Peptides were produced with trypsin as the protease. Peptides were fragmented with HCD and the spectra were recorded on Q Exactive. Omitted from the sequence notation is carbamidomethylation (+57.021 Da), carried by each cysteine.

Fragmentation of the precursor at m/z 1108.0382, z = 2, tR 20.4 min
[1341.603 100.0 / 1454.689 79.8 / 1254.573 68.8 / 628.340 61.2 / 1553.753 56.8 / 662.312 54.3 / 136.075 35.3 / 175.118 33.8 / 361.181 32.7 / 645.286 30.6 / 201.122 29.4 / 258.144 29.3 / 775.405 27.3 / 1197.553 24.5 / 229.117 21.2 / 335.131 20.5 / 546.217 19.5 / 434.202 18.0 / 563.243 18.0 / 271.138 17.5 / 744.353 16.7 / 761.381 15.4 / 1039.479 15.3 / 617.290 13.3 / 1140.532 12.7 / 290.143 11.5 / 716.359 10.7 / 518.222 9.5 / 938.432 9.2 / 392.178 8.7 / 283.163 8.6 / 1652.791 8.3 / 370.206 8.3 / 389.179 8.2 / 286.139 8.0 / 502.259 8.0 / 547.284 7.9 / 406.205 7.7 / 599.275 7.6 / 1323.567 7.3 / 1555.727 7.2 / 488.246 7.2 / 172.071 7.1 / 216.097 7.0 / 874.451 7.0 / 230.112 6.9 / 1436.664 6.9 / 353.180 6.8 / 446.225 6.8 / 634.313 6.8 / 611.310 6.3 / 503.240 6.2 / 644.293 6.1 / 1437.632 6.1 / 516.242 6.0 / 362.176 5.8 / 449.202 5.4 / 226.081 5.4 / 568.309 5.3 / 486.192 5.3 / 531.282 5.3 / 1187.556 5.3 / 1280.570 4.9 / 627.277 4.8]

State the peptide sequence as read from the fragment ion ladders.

The 2+ precursor at m/z 1108.0382 corresponds to a neutral mass of 2214.062 Da.

For the y series, read from the C-terminus and start from water plus a proton (19.018):
y1 175.118: +156.100 = R
y2 290.143: +115.025 = D
y3 361.181: +71.038 = A
y5 531.282: +170.101 = possibly A + V, or G + L/I (order not shown)
y6 628.340: +97.058 = P
y7 775.405: +147.065 = F
y8 938.432: +163.027 = M(+31.99)
y9 1039.479: +101.047 = T
y10 1140.532: +101.053 = T
y11 1197.553: +57.021 = G
y12 1254.573: +57.020 = G
y13 1341.603: +87.030 = S
y14 1454.689: +113.086 = L/I
y15 1553.753: +99.064 = V
Gap between the last y ion and the whole peptide (MH+): 661.32 = a gap, not read here

The b ions, taken from the N-terminus, build up from a proton (1.007):
b2 229.117: +228.110 = possibly D + L/I, or E + V, or M + P (order not shown)
b3 392.178: +163.061 = Y
b4 449.202: +57.024 = G
b5 563.243: +114.041 = N
b6 662.312: +99.069 = V
b7 761.381: +99.069 = V

These steps get as far as [228.110]YGNVVLSGGTTM[Dioxidation]FP[170.101]ADR, leaving the gaps open. Each L may be isoleucine.

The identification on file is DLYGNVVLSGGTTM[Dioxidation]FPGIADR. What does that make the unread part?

228.110: DL, 228.111 by calculation
170.101: GI, 170.106 by calculation
Calculated mass 2214.063 Da; observed 2214.062 Da.

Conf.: 90%
Assignments: 136.075 -> Imm-Y, 172.071 -> int GN, 175.118 -> y1, 201.122 -> a2, 216.097 -> int GGT, 229.117 -> b2, 258.144 -> int LSG, 271.138 -> int GNV, 290.143 -> y2, 335.131 -> int YGN, 361.181 -> y3, 370.206 -> int GNVV, 392.178 -> b3, 434.202 -> int YGNV, 449.202 -> b4, 531.282 -> y5, 546.217 -> b5-NH3, 563.243 -> b5, 599.275 -> y11 2+, 611.310 -> y6-NH3, 628.340 -> y6, 634.313 -> a6, 645.286 -> b6-NH3, 662.312 -> b6, 744.353 -> b7-NH3, 761.381 -> b7, 775.405 -> y7, 938.432 -> y8, 1039.479 -> y9, 1140.532 -> y10, 1197.553 -> y11, 1254.573 -> y12, 1341.603 -> y13, 1436.664 -> y14-H2O, 1454.689 -> y14, 1553.753 -> y15